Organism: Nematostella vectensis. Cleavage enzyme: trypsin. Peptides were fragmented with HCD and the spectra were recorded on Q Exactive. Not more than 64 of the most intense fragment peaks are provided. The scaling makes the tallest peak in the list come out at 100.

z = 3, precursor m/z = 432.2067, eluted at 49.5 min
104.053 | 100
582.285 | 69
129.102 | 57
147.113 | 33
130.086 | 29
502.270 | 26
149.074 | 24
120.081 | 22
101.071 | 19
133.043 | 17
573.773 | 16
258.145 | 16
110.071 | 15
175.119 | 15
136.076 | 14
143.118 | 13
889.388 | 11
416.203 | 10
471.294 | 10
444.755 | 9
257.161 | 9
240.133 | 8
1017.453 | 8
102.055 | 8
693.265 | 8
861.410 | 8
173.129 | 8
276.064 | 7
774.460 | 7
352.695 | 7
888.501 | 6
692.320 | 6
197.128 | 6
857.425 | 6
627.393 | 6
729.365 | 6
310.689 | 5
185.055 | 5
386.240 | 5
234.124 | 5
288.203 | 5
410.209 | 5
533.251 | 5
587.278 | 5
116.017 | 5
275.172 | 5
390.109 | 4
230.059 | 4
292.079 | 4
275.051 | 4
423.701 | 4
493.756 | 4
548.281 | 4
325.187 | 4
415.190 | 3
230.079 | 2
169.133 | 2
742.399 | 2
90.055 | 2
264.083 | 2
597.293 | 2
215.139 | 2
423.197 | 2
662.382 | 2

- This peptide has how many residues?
  It contains 10 residues.

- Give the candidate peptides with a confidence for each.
  MC[Carbamidomethyl]DNFRPVQK
Match probability: 0.99
Other candidates: none

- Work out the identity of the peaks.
  147.113 y1
275.172 y2
471.294 y4
627.393 y5
774.460 y6
888.501 y7
444.755 y7²⁺
502.270 y8²⁺
582.285 y9²⁺
292.079 b2
129.102 y1-H2O
130.086 y1-NH3
257.161 y2-H2O
258.145 y2-NH3
493.756 y8-NH3²⁺
573.773 y9-NH3²⁺
264.083 a2
169.133 internal PV-CO
197.128 internal PV
230.079 internal DN
276.064 internal C[Carbamidomethyl]D
325.187 internal PVQ
390.109 internal C[Carbamidomethyl]DN
533.251 internal DNFR
101.071 Q immonium
104.053 M immonium
120.081 F immonium
133.043 C(cam) immonium

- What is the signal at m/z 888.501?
  The peak at m/z 888.501 belongs to y7, i.e. the last 7 residues (NFRPVQK), charge 1+.

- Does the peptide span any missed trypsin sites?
  Missed cleavages: none.